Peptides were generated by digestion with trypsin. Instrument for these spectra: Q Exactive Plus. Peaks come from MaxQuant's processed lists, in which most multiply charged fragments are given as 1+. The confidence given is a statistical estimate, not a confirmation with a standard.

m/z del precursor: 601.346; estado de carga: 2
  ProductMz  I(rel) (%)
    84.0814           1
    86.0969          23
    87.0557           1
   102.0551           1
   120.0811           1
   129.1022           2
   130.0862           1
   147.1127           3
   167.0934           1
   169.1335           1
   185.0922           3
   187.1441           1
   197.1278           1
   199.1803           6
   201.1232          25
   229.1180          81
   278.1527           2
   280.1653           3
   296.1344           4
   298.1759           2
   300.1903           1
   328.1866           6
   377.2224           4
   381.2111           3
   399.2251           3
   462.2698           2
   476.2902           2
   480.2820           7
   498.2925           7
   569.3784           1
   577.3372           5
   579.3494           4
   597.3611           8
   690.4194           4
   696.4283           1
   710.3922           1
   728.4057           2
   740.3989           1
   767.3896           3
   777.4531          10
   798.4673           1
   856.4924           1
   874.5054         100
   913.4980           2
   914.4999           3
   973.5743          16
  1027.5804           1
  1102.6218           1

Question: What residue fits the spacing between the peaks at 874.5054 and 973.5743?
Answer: It works out to 99.0689, which fits valine (V) (residue mass 99.0684).

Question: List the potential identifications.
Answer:
* VEVPSITVVMK	99%

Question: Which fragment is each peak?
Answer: 84.0814 -> immonium K-NH3; 86.0969 -> immonium L/I; 102.0551 -> immonium E; 129.1022 -> y1-H2O; 130.0862 -> y1-NH3; 147.1127 -> y1; 169.1335 -> VP-CO internal; 185.0922 -> PS internal; 197.1278 -> VP internal; 201.1232 -> a2; 229.1180 -> b2; 278.1527 -> y2; 280.1653 -> y5-H2O 2+; 298.1759 -> PSI internal; 300.1903 -> a3; 328.1866 -> b3; 377.2224 -> y3; 399.2251 -> PSIT internal; 476.2902 -> y4; 498.2925 -> PSITV internal; 577.3372 -> y5; 597.3611 -> PSITVV internal; 690.4194 -> y6; 777.4531 -> y7; 856.4924 -> y8-H2O; 874.5054 -> y8; 973.5743 -> y9; 1102.6218 -> y10

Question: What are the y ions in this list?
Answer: y1, y2, y3, y4, y5, y6, y7, y8, y9 and y10.

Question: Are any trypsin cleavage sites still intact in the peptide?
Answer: None were missed.